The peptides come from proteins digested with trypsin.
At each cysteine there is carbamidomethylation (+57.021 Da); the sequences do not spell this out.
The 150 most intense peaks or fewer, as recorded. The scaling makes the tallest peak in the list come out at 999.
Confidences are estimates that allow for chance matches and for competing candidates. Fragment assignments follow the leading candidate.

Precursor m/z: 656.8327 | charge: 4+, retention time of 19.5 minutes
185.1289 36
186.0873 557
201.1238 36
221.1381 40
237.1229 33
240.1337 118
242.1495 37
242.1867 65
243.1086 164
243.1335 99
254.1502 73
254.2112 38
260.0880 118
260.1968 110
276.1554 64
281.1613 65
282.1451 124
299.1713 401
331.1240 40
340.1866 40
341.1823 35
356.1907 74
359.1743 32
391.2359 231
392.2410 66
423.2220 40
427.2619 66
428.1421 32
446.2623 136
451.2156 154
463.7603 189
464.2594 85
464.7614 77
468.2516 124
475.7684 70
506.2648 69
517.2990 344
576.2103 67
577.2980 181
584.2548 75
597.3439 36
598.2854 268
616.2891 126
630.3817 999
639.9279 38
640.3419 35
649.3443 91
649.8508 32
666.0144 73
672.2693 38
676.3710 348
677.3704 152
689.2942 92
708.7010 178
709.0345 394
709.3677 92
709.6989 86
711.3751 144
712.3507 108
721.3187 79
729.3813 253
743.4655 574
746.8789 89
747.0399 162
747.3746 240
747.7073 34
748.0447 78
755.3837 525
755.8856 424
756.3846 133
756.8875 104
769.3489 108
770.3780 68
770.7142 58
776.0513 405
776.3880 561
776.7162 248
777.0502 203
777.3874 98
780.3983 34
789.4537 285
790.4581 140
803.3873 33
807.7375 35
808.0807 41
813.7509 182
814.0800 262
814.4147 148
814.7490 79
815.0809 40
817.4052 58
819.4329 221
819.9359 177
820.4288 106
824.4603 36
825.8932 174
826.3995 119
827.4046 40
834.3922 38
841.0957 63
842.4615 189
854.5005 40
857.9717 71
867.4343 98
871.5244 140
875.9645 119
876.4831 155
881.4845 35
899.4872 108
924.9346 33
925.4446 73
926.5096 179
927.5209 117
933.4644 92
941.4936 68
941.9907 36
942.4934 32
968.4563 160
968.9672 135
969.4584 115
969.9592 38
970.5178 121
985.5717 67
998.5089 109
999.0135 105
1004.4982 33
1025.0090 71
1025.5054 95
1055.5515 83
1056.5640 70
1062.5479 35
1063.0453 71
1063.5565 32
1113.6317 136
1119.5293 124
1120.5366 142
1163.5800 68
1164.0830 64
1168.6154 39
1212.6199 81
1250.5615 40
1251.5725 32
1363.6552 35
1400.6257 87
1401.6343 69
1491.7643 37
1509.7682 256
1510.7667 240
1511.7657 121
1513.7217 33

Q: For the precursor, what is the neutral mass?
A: M = (m/z − 1.00728) × 4 = 2623.302 Da.

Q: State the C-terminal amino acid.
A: Lysine, symbol K.

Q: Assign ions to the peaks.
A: 260.1968 y2 +LK, 391.2359 y3 +M, 506.2648 y4 +D, 577.2980 y5 +A, 676.3710 y6 +V, 789.4537 y7 +L, 926.5096 y8 +H, 463.7603 y8^2, 1055.5515 y9 +E, 649.3443 y11^2 +EL, 1509.7682 y13 +PD, 755.3837 y13^2, 819.4329 y14^2 +K, 875.9645 y15^2 +L, 941.4936 y16^2 +M, 998.5089 y17^2 +N, 666.0144 y17^3, 1062.5479 y19^2 +GA, 708.7010 y19^3, 747.0399 y20^3 +D, 1163.5800 y21^2 +S, 776.0513 y21^3, 813.7509 y22^3 +L, 186.0873 b2 +NA, 299.1713 b3 +L, 1212.6199 b12, 242.1867 y2-H2O, 640.3419 y11-H2O^2, 1491.7643 y13-H2O, 746.8789 y13-NH3^2, 281.1613 b3-H2O, 282.1451 b3-NH3, 598.2854 b12-NH3^2, 185.1289 internal AL, 201.1238 internal LS, 243.1086 internal GAN, 243.1335 internal EL, 260.0880 internal SDG, 331.1240 internal SDGA, 341.1823 internal KPD, 359.1743 internal NML, 584.2548 internal PDELE, 721.3187 internal PDELEH, 392.2410 y3 13C, 464.2594 y8^2 13C, 464.7614 y8^2 13C2, 649.8508 y11^2 13C, 677.3704 y6 13C, 709.0345 y19^3 13C, 709.3677 y19^3 13C2, 709.6989 y19^3 13C3, 747.3746 y20^3 13C, 747.7073 y20^3 13C2, 748.0447 y20^3 13C3, 755.8856 y13^2 13C, 756.3846 y13^2 13C2, 756.8875 y13^2 13C3, 776.3880 y21^3 13C, 776.7162 y21^3 13C2, 777.0502 y21^3 13C3, 790.4581 y7 13C, 814.0800 y22^3 13C, 814.4147 y22^3 13C2, 814.7490 y22^3 13C3, 819.9359 y14^2 13C, 927.5209 y8 13C, 941.9907 y16^2 13C, 942.4934 y16^2 13C2, 999.0135 y17^2 13C, 1056.5640 y9 13C, 1063.0453 y19^2 13C, 1164.0830 y21^2 13C, 1510.7667 y13 13C, 1511.7657 y13 13C2

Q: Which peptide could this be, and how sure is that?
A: NALSDGANMLKPDELEHLVADMLK (0.99)

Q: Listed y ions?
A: y2, y3, y4, y5, y6, y7, y8, y9, y11, y13, y14, y15, y16, y17, y19, y20, y21 and y22.

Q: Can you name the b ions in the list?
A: b2, b3 and b12.

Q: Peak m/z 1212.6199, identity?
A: Identity of m/z 1212.6199: b12 - the first 12 residues (NALSDGANMLKP), charge 1+.

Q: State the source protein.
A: 2-dehydro-3-deoxyphosphooctonate aldolase (kdsA, A0ABD7CB21, Helicobacter pylori), residues 248 to 271.